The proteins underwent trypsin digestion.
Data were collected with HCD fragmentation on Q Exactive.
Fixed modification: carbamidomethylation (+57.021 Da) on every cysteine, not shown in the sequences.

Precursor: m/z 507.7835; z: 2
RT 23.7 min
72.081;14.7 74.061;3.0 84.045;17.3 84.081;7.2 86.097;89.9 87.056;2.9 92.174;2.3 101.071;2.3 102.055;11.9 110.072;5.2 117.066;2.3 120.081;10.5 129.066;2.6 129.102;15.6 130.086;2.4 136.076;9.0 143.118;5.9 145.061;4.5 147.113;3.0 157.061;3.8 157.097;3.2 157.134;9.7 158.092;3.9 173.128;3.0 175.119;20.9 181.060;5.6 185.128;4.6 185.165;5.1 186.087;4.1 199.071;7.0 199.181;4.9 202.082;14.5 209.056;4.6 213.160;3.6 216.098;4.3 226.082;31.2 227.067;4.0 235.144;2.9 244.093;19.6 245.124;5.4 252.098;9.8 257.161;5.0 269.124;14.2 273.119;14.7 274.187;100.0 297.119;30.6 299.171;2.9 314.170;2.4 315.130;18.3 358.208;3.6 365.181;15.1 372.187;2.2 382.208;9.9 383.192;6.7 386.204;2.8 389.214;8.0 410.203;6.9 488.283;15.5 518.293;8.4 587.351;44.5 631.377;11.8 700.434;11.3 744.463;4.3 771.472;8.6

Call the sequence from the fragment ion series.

Given a precursor m/z of 507.7835 and a charge of 2+, the neutral mass equals 1013.552 Da.

From a start of water plus a proton (19.018), the y ions read from the C-terminal end:
y1 175.119: +156.101 = R
y2 274.187: +99.068 = V
y3 389.214: +115.027 = D
y4 488.283: +99.069 = V
y5 587.351: +99.068 = V
y6 700.434: +113.083 = L/I
y7 771.472: +71.038 = A
From: last y ion; to: whole peptide (MH+); difference: 243.09 = perhaps D + Q, or E + N, or G + W (order unknown)

The b series is read from the N-terminus and starts from a proton (1.007):
b2 244.093: +243.086 = perhaps D + Q, or E + N, or G + W (order unknown)
b3 315.130: +71.037 = A

So far the sequence reads [243.086 Da]ALVVDVR, with masses in place of the unread parts. L stands for leucine or isoleucine, which have the same mass.

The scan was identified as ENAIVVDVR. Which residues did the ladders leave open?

EN weighs 243.086, for the gap of 243.086.
Whole peptide: calculated 1013.551 Da, measured 1013.552.

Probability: 99%
Peak identities:
274.187  y2
86.097  L/I immonium
587.351  y5
226.082  b2-H2O
297.119  b3-H2O
175.119  y1
244.093  b2
315.130  b3
84.045  E-H2O immonium
488.283  y4
72.081  V immonium
102.055  a1
700.434  y6
157.134  internal AI-CO
771.472  y7
389.214  y3
410.203  b4-H2O
185.165  internal IV-CO
257.161  y2-NH3
185.128  internal AI
216.098  a2
186.087  internal NA
227.067  b2-NH3
158.092  y1-NH3
213.160  internal IV
299.171  internal NAI
87.056  N immonium
314.170  internal VVD
372.187  y3-NH3